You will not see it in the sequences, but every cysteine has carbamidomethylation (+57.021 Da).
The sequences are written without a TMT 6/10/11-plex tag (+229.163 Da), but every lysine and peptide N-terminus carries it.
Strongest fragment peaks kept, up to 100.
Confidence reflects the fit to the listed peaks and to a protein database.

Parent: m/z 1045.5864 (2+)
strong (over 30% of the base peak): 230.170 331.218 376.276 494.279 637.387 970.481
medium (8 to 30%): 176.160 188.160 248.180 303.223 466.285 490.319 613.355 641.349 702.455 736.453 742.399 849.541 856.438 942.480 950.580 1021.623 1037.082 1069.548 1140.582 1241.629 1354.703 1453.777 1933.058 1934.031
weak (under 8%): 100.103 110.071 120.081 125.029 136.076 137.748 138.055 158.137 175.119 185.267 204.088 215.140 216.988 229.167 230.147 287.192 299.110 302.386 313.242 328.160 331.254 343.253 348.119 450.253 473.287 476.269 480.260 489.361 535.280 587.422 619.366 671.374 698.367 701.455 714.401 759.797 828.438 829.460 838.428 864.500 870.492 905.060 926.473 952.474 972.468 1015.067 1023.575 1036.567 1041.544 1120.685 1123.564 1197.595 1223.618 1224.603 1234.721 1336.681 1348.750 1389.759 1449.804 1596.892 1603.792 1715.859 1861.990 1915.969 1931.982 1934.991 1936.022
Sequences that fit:
1) TYFTNNVATLVFNK, probability 0.99
Bond coverage: 13 of 13
Source protein: Titin (TTN, Q8WZ42)
What each peak is:
376.28,y1
490.32,y2
637.39,y3
736.45,y4
849.54,y5
950.58,y6
1021.62,y7
1120.69,y8
1234.72,y9
1449.80,y11
1596.89,y12
331.22,b1
494.28,b2
641.35,b3
742.40,b4
856.44,b5
970.48,b6
1069.55,b7
1140.58,b8
1241.63,b9
1354.70,b10
1453.78,b11
473.29,y2-NH3
476.27,b2-H2O
838.43,b5-H2O
952.47,b6-H2O
1123.56,b8-NH3
1223.62,b9-H2O
1224.60,b9-NH3
303.22,a1
466.29,a2
613.36,a3
714.40,a4
828.44,a5
942.48,a6
1036.57,p-H2O++
1037.08,p-NH3++
215.14,internal-TL
328.16,internal-NNV
120.08,immonium F
136.08,immonium Y
230.17,whole tag

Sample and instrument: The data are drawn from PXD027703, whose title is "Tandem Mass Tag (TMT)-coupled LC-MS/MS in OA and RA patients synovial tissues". The sample was obtained from Homo sapiens. Sample conditions: run type: fraction series; material: synovial tissue; mixed groups: rheumatoid arthritis pools and osteoarthritis pools; extract: high pH reversed-phase peptide fraction. Digestion enzyme: trypsin. The fragmentation method was HCD, and the measurements were made on Q Exactive.